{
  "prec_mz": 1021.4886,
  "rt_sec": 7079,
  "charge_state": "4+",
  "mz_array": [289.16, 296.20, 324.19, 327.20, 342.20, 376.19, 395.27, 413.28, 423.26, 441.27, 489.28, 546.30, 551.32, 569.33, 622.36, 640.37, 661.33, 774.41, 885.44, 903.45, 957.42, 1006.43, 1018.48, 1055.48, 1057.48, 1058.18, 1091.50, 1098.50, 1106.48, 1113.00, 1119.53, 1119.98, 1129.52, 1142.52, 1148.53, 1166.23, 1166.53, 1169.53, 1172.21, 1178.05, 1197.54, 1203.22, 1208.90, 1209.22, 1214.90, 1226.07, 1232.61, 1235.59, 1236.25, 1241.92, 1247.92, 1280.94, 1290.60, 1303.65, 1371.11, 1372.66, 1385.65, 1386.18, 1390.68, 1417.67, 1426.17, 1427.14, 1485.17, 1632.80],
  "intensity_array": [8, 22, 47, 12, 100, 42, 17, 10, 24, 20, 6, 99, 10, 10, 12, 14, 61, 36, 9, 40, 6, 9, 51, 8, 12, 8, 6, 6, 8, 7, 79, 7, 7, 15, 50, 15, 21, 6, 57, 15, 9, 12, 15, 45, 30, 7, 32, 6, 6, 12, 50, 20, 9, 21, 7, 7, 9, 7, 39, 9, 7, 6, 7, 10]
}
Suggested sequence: ELVVQAGNTGTQDKATDLQSIQDEISALTDEIDGISNR with a potassium ion in place of a proton (+37.956 Da) (unlocalised) (0.90)
Protein: Flagellin (hag, P02968); Measured neutral mass: 4081.925 Da
Labelled peaks: 342.20 [b3]; 546.30 [y5]; 1119.53 [y10]; 661.33 [y6]; 1172.21 [y33^3]; 1018.48 [y9]; 1247.92 [y35^3]; 1148.53 [y32^3]; 324.19 [b3-H2O]; 376.19 [y3]; 903.45 [y8]; 1390.68 [y13]; 774.41 [y7]; 1232.61 [y11]; 1214.90 [y34^3]; 423.26 [b4-H2O]; 1303.65 [y12]; 441.27 [b4]; 1280.94 [y36^3]; 1178.05 [y21^2]; 640.37 [b6]; 327.20 [int. VVQ]; 622.36 [b6-H2O]; 1057.48 [y19^2]; 1632.80 [y15]; 569.33 [b5]; 551.32 [b5-H2O]; 1417.67 [b27-NH3^2]; 1385.65 [y25^2]; 885.44 [y8-H2O]; 1290.60 [b24^2]; 289.16 [y2]; 1426.17 [b27^2]; 1129.52 [y31^3]; 1226.07 [b23^2]; 1113.00 [y20-NH3^2]; 489.28 [y4]; 1091.50 [y30^3]; 1169.53 [y21-NH3^2]; 957.42 [y17^2]

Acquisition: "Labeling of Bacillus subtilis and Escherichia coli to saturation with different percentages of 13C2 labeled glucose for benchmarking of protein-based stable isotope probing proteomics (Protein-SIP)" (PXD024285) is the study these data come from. Organisms in this study: Escherichia coli and Bacillus subtilis subsp. subtilis 6051-HGW. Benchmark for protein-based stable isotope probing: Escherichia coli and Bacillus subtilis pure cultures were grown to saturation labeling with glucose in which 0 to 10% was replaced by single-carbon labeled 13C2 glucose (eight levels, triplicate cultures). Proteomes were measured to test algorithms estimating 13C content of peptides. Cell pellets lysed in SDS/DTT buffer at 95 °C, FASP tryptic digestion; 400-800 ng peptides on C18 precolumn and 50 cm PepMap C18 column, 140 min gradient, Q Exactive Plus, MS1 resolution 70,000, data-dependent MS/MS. Sample conditions: strain: ATCC 6051; material: cells; medium: Bacillus minimal medium with glucose; treatment: glucose-2-13C labeling; dose: 0% 13C2 glucose (natural abundance). The digestion used trypsin. MS2 spectra: HCD, acquired on Q Exactive Plus.